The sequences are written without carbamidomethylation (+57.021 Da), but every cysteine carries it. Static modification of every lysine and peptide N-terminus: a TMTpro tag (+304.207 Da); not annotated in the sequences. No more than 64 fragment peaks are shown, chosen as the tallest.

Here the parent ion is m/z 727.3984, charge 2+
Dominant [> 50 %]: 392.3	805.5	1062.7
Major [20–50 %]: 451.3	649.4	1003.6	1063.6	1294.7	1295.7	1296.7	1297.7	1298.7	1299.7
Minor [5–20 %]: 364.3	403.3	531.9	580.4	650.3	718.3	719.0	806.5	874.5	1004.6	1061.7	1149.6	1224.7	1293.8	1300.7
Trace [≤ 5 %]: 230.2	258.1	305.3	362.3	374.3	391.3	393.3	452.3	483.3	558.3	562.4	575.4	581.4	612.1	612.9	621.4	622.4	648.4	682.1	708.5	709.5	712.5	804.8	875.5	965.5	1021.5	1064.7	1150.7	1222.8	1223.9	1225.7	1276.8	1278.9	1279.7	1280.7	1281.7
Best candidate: SPCPQEK
Conf.: 99%
Calculated mass: 1452.7892 Da
Precursor error: -4.8 ppm
Bonds covered: 6 of 6
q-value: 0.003
Matched peaks:
- 364.3: a1
- 392.3: b1
- 393.3: b1 13C
- 403.3: y4^2+
- 451.3: y1
- 452.3: y1 13C
- 483.3: y5^2+
- 531.9: y6^2+
- 562.4: y2-H2O
- 580.4: y2
- 581.4: y2 13C
- 621.4: a3
- 649.4: b3
- 650.3: b3 13C
- 708.5: y3
- 718.3: precursor-H2O^2+
- 805.5: y4
- 806.5: y4 13C
- 874.5: b5
- 875.5: b5 13C
- 965.5: y5
- 1003.6: b6
- 1004.6: b6 13C
- 1062.7: y6
- 1063.6: y6 13C

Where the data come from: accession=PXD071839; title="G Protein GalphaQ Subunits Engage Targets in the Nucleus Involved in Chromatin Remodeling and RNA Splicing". Organism: Homo sapiens. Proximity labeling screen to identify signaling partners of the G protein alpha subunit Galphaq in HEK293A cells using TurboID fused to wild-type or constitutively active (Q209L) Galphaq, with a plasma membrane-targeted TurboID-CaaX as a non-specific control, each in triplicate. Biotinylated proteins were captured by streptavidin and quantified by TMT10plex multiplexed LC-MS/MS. The sample: strain: HEK293A; material: cells; extract: streptavidin pulldown of biotinylated proteins; multiplexed conditions: Galphaq(Q209L)-TurboID, Galphaq(wild type)-TurboID, TurboID-CaaX control. The protease used was trypsin. Fragmentation: CID; instrument: Orbitrap Fusion. MS2 resolution: low (0.5 m/z tolerance).